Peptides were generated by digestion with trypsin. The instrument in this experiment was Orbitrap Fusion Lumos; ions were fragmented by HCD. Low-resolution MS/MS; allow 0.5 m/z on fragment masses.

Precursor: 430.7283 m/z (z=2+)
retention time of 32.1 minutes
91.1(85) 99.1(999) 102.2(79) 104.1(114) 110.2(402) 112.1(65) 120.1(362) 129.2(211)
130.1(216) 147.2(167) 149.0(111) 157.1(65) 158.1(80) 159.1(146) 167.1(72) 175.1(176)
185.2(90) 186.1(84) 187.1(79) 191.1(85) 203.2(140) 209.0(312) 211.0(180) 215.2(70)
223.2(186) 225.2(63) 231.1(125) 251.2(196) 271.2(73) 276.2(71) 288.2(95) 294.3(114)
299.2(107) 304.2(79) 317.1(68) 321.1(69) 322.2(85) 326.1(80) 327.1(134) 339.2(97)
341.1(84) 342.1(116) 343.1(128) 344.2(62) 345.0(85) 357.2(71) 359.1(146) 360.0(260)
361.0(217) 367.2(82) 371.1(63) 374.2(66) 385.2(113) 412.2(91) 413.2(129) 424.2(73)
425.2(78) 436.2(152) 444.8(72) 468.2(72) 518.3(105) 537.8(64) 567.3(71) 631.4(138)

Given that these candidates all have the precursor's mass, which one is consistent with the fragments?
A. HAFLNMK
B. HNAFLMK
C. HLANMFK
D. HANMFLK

C, HLANMFK.

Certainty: 98%
Fragment matches:
imm(M)	104.1
imm(F)	120.1
y_1-H2O+	129.2
y_1-NH3+	130.1
y_1+	147.2
a_2+	223.2
b_2+	251.2
y_2-H2O+	276.2
y_2+ or a_3+	294.3
b_3-H2O+	304.2
b_3+	322.2
y_3+	425.2
b_4+	436.2
b_5+	567.3